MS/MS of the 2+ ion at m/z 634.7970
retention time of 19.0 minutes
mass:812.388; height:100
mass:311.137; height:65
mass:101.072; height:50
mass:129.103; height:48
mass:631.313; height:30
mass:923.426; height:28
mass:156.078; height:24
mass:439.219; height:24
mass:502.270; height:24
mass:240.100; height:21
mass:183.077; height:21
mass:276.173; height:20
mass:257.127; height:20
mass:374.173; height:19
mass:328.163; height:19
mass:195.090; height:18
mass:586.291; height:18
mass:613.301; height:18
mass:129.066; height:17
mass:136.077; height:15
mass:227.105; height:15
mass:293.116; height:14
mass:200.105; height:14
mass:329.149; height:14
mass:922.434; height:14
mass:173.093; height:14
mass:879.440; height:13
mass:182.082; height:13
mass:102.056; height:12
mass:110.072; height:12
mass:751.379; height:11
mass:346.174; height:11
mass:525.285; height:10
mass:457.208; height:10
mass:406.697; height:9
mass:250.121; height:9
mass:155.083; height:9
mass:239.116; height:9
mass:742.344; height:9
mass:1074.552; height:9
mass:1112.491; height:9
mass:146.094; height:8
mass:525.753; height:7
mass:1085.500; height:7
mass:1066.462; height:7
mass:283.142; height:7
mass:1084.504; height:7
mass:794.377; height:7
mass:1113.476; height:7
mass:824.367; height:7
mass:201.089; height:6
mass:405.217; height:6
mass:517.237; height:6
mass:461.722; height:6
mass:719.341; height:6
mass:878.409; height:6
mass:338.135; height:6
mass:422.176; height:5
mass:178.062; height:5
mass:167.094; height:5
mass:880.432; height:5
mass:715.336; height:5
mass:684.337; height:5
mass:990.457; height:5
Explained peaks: 182.082: y1, 439.219: y3, 586.291: y4, 715.336: y5, 812.388: y6, 406.697: y6²⁺, 201.089: b2, 329.149: b3, 457.208: b4, 293.116: y2-H2O, 794.377: y6-H2O, 922.434: y7-H2O, 923.426: y7-NH3, 461.722: y7-H2O²⁺, 525.753: y8-H2O²⁺, 183.077: b2-H2O, 311.137: b3-H2O, 102.056: a1, 173.093: a2, 200.105: internal AQ, 227.105: internal PE, 257.127: internal QQ, 276.173: internal FK, 328.163: internal AQQ, 374.173: internal PEF, 405.217: internal EFK, 502.270: internal PEFK, 631.313: internal PEFKE, 101.072: Q immonium, 136.077: Y immonium
Suggested sequence: EAQQPEFKEY
Certainty: confident, 99%
Modified residues: none | Molecular formula: C57H81N13O20 | Calculated monoisotopic mass: 1267.5721 Da | Precursor mass error: +5.8 ppm | Explained intensity: 63% | Bond coverage: 7 of 9 | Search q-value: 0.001 | Observed mass: 1267.579 Da | Specificity: one end was not made by the enzyme | Residues whose order the peaks leave open: E1-A2, K8-E9

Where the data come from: The sample material stems from Desulfofundulus sp. TPOSR. The sample: strain: TPOSR (DSM 110707); genome: GCF_011393055.1; material: cells; time: mid-exponential phase. Enzyme: trypsin. The peptide ions were fragmented by HCD; the mass spectrometer was Orbitrap Exploris 480.